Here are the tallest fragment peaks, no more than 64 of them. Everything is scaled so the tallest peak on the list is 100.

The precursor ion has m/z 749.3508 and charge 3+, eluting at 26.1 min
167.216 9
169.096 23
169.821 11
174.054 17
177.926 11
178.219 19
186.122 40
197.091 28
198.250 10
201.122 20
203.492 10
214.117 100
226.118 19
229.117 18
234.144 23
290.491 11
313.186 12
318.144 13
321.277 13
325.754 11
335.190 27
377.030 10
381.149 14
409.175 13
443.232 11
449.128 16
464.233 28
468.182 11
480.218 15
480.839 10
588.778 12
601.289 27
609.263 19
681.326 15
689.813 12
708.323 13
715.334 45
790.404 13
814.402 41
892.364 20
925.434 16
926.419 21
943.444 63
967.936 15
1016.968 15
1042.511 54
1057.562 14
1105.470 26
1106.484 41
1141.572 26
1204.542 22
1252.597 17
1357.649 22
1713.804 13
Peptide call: VNVW(diox)DDKSEVVEVNHETSK - 85%
Mods: dioxidation on W4; Theoretical neutral mass: 2245.0499 Da; Precursor error: -8.6 ppm; Matched intensity: 63%; Backbone bonds with an ion: 12 of 18; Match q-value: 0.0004; Measured neutral mass: 2245.031 Da; Order not fixed by the main ion series: V1-N2, W4-K7, S8-E9, S18-K19
Peak assignments: 214.117 [b2], 943.444 [y8], 1042.511 [y9], 715.334 [y6], 814.402 [y7], 186.122 [a2], 464.233 [y4], 197.091 [b2-NH3], 601.289 [y5], 335.190 [y3], 1105.470 [b9], 1141.572 [y10], 234.144 [y2], 1357.649 [y12], 1204.542 [b10], 926.419 [y8-NH3], 201.122 [internal-EV-CO], 229.117 [internal-EV], 449.128 [internal-W(diox)DD], 925.434 [y8-H2O], 1016.968 [y17++], 480.218 [internal-EVNH], 381.149 [internal-NHE], 318.144 [internal-VW(diox)], 313.186 [b3]

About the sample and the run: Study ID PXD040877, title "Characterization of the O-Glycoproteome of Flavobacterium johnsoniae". Taxon: Flavobacterium johnsoniae UW101. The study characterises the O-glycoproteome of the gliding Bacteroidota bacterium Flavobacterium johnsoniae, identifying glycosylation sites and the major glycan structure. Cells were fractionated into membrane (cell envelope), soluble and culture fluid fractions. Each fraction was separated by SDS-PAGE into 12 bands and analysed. The enzyme used for digestion was trypsin. For these measurements the instrument was Orbitrap Fusion Lumos.